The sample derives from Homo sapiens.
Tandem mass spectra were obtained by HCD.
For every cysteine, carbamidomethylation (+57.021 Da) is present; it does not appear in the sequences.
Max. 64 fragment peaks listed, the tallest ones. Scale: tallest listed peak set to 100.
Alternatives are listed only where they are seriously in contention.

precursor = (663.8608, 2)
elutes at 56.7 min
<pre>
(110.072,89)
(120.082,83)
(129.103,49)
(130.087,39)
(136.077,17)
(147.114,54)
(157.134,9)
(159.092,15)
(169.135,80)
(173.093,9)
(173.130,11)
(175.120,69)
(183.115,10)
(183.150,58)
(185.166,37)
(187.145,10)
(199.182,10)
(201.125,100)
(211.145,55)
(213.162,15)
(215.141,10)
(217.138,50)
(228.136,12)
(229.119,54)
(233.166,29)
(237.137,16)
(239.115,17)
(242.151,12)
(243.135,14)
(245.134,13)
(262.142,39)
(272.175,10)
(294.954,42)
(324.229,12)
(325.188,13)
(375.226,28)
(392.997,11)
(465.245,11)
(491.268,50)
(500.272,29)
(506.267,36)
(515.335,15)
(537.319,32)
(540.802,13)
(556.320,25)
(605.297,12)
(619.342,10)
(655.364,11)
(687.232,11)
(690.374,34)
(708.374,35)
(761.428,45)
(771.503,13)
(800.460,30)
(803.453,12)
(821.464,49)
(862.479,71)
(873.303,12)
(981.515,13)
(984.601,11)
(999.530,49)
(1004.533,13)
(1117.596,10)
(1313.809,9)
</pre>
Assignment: DLVHTAALMLDK (prob. 0.99)
Molecular formula: C58H99N15O18S
Species: Homo sapiens
Identified fragments:
  201.125 a2
  110.072 imm(H)
  862.479 y8
  229.119 b2
  147.114 y1
  217.138 internal-LM-28
  491.268 y9-18(2+)
  129.103 y1-18
  999.530 y9
  821.464 b8
  761.428 y7
  262.142 y2
  130.087 y1-17
  185.166 internal-LV-28
  506.267 y4
  708.374 b7
  690.374 b7-18
  500.272 y9(2+)
  375.226 y3
  239.115 internal-HT
  237.137 internal-VH
  213.162 internal-LV
  245.134 internal-LM
  540.802 y10-18(2+)
  981.515 y9-18
  803.453 b8-18
  465.245 b4
  619.342 y5
  173.093 internal-TA